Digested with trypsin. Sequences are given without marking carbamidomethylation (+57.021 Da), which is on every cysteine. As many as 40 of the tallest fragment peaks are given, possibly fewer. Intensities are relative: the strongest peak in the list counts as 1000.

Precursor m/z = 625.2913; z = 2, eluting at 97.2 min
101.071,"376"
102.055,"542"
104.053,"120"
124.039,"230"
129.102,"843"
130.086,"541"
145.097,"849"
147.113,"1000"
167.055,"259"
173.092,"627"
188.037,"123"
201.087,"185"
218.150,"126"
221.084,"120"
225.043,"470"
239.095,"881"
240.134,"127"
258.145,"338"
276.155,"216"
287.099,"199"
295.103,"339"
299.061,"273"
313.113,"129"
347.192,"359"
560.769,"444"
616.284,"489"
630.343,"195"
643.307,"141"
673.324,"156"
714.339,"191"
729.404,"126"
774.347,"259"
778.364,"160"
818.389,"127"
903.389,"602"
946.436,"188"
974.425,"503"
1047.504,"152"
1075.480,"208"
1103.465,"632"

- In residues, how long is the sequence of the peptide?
  Peptide length = 10 residues.

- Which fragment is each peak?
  {"147.113": "y1", "276.155": "y2", "347.192": "y3", "560.769": "y9²⁺", "643.307": "b5", "774.347": "b6", "903.389": "b7", "974.425": "b8", "1103.465": "b9", "129.102": "y1-H2O", "130.086": "y1-NH3", "258.145": "y2-H2O", "102.055": "a1", "946.436": "a8", "616.284": "precursor-H2O²⁺", "173.092": "int EA-CO", "201.087": "int EA", "104.053": "imm M"}

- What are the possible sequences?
  EVREEMEAEK, 99%

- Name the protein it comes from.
  Nitrogen fixation protein NifU (nifU, A0A1V3ABQ3, Helicobacter pylori), residues 218 to 227; it is shared, with other genes numbering 29.